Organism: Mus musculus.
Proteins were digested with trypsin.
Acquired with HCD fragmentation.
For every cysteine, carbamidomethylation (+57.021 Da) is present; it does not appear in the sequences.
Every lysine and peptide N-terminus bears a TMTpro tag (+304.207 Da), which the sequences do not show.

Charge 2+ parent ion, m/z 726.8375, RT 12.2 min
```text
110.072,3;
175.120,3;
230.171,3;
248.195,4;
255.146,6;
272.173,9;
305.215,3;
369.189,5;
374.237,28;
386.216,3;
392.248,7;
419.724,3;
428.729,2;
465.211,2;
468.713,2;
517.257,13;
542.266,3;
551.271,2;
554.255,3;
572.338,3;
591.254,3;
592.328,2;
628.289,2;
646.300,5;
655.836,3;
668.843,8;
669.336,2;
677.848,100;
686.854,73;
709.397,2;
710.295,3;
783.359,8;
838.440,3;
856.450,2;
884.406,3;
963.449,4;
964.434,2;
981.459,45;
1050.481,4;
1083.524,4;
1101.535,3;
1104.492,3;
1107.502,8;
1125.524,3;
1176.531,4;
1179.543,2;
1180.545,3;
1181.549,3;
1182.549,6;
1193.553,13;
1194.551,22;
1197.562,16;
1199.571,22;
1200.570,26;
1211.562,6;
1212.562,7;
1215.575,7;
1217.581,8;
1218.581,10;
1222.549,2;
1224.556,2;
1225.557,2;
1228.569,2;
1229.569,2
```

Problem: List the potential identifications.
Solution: S(+79.97)PTHEMNPR
Estimated probability: 99%
Other candidates: none found

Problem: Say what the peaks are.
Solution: 677.848 [prec-H3PO4^2+], 981.459 [y8], 517.257 [y4], 272.173 [y2], 783.359 [y6], 255.146 [y2-NH3], 646.300 [y5], 369.189 [y3-NH3], 1083.524 [b7-H3PO4], 963.449 [y8-H2O], 419.724 [b5-H3PO4^2+], 542.266 [b7-H3PO4^2+], 110.072 [imm(H)], 305.215 [tag ion], 710.295 [internal PTHEMN], 838.440 [b5-H3PO4], 884.406 [y7], 591.254 [b7^2+], 175.120 [y1], 386.216 [y3], 572.338 [b3-H3PO4], 709.397 [b4-H3PO4], 964.434 [y8-NH3], 628.289 [y5-H2O], 468.713 [b5^2+], 465.211 [internal PTHE]

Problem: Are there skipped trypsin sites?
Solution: The peptide contains none.

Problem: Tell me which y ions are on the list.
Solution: y1, y2, y3, y4, y5, y6, y7 and y8.

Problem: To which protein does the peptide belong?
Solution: Opalin (Opalin, Q7M750), residues 90 to 98.

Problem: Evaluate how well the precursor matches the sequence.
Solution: The computed m/z is 726.8349; the error is therefore +3.5 ppm.